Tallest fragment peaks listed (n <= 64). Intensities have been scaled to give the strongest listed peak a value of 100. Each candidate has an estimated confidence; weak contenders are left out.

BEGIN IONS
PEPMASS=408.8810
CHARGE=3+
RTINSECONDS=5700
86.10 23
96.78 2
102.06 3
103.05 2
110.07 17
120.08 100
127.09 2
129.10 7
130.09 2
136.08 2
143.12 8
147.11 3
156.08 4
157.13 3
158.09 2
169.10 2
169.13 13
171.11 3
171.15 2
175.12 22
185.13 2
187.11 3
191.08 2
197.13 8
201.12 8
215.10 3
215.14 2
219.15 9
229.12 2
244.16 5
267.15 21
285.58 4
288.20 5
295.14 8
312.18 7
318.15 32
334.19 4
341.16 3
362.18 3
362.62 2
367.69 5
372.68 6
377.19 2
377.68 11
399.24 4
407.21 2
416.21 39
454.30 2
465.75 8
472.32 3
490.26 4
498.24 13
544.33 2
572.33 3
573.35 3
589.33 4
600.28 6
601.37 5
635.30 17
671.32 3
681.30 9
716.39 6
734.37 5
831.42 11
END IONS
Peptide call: FFVPVHGEHR - 99%
Modified residues: none
Chemical formula: C58H81N17O13
Monoisotopic mass: 1223.6200 Da
Precursor mass error: +1.0 ppm
Explained intensity: 64%
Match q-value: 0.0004
Precursor neutral mass: 1223.621 Da
Fragment annotation:
- imm E, 102.06
- imm H, 110.07
- imm F, 120.08
- y1-NH3, 158.09
- int(VP-CO), 169.13
- y1, 175.12
- int(VP), 197.13
- a2, 267.15
- b2, 295.14
- y2, 312.18
- y5^2, 318.15
- int(PVH), 334.19
- y6^2, 367.69
- y7-H2O^2, 407.21
- y7^2, 416.21
- y8^2, 465.75
- y4, 498.24
- b5-H2O, 572.33
- y5, 635.30
- y6, 734.37
- y7, 831.42

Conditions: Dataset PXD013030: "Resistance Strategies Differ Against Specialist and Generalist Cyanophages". Conditions of this sample: organism: Synechococcus; treatment: cyanophage infection. The peptides come from proteins digested with trypsin. Fragment spectra were generated by HCD and measured on Q Exactive.